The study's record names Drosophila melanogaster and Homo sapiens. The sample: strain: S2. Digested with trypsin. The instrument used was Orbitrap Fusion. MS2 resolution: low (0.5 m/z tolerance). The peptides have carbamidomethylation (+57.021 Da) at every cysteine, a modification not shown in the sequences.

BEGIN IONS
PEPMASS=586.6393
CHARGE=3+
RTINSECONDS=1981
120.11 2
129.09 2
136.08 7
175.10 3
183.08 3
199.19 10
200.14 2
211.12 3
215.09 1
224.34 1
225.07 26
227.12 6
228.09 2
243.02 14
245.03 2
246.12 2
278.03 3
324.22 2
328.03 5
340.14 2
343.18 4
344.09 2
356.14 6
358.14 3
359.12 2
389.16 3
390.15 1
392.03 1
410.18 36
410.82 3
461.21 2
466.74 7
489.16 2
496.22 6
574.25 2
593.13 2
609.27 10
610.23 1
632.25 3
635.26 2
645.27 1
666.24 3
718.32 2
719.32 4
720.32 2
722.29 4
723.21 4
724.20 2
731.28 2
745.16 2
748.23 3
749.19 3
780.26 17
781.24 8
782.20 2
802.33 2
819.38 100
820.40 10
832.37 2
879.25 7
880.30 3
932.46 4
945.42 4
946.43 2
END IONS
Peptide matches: {"YNLPFLMVGGGGYTIR": "fairly confident"}
PTMs: none; Chemical formula: C82H124N20O21S; Error: -0.6 ppm; Matched intensity: 15%; Bonds covered: 9 of 15; Neutral mass: 1756.896 Da; Order taken from the database: Y1-N2, L3-F5, M7-V8, G12-Y13, T14-I15
Assignments: y1 = 175.10, b2 = 278.03, y3 = 389.16, y5 = 609.27, y5 iso1 = 610.23, b5 = 635.26, y6 = 666.24, y7 = 723.21, y7 iso1 = 724.20, b6 = 748.23, y8 = 780.26, y8 iso1 = 781.24